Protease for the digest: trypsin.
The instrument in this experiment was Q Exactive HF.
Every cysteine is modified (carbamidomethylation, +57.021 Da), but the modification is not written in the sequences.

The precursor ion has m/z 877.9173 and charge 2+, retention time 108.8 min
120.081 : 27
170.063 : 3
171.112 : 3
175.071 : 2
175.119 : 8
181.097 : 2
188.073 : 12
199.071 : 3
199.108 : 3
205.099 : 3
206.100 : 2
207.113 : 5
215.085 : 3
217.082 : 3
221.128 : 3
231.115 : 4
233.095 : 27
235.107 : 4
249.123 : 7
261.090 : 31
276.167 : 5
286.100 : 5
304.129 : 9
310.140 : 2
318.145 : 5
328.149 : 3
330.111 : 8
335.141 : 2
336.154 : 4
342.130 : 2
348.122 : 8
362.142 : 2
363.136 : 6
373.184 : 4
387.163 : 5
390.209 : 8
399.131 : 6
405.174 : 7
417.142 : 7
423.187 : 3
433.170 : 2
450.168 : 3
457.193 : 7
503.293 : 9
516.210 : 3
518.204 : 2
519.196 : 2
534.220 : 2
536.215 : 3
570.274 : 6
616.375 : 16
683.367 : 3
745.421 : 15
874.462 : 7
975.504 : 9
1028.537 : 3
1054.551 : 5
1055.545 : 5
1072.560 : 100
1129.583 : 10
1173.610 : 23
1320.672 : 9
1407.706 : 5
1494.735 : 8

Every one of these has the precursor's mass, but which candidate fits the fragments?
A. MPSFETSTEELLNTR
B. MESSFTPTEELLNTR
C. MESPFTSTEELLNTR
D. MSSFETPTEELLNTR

(B)
Matched b and y ions stand at 8 for A, 15 for B, 12 for C and 10 for D.

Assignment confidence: 99%
Interpreted peaks:
| m/z | ion |
|---|---|
| 1072.560 | y9 |
| 261.090 | b2 |
| 120.081 | imm. F |
| 233.095 | a2 |
| 1173.610 | y10 |
| 616.375 | y5 |
| 745.421 | y6 |
| 1320.672 | y11 |
| 503.293 | y4 |
| 975.504 | y8 |
| 175.119 | y1 |
| 390.209 | y3 |
| 348.122 | b3 |
| 1494.735 | y13 |
| 330.111 | b3-H2O |
| 874.462 | y7 |
| 249.123 | int FT |
| 457.193 | int PTEE |
| 417.142 | b4-H2O |
| 570.274 | int PTEEL |
| 276.167 | y2 |
| 318.145 | int SFT-H2O |
| 1407.706 | y12 |
| 207.113 | int SF-CO |
| 1054.551 | y9-H2O |
| 373.184 | y3-NH3 |
| 336.154 | int SFT |
| 235.107 | int SF |
| 171.112 | int TP-CO |
| 423.187 | int SSFT |
| 328.149 | int PTE |
| 217.082 | int ES |
| 199.108 | int TP |
| 221.128 | int FT-CO |
| 199.071 | int ES-H2O |
| 310.140 | int PTE-H2O |
| 175.071 | int SS |
| 181.097 | int TP-H2O |